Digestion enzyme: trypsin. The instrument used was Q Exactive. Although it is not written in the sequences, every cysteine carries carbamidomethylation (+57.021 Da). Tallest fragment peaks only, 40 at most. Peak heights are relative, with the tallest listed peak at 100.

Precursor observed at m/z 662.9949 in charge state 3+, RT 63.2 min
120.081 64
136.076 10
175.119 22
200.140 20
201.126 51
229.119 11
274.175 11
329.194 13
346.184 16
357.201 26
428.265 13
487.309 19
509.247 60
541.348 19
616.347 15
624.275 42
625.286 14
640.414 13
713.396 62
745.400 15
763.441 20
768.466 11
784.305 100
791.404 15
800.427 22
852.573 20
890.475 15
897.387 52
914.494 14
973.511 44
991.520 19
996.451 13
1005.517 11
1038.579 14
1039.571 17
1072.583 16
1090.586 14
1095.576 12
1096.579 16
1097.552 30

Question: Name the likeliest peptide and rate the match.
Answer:
#1 DLGPGHTIVTVLCDYGNR | 99%

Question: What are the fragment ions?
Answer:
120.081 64 n/a
136.076 10 Imm-Y
175.119 22 y1
200.140 20 n/a
201.126 51 a2
229.119 11 b2
274.175 11 n/a
329.194 13 n/a
346.184 16 y3
357.201 26 n/a
428.265 13 n/a
487.309 19 n/a
509.247 60 y4
541.348 19 n/a
616.347 15 n/a
624.275 42 y5
625.286 14 n/a
640.414 13 n/a
713.396 62 n/a
745.400 15 n/a
763.441 20 n/a
768.466 11 n/a
784.305 100 y6
791.404 15 b8
800.427 22 n/a
852.573 20 n/a
890.475 15 b9
897.387 52 y7
914.494 14 n/a
973.511 44 b10-18
991.520 19 b10
996.451 13 y8
1005.517 11 n/a
1038.579 14 n/a
1039.571 17 n/a
1072.583 16 b11-18
1090.586 14 b11
1095.576 12 n/a
1096.579 16 n/a
1097.552 30 n/a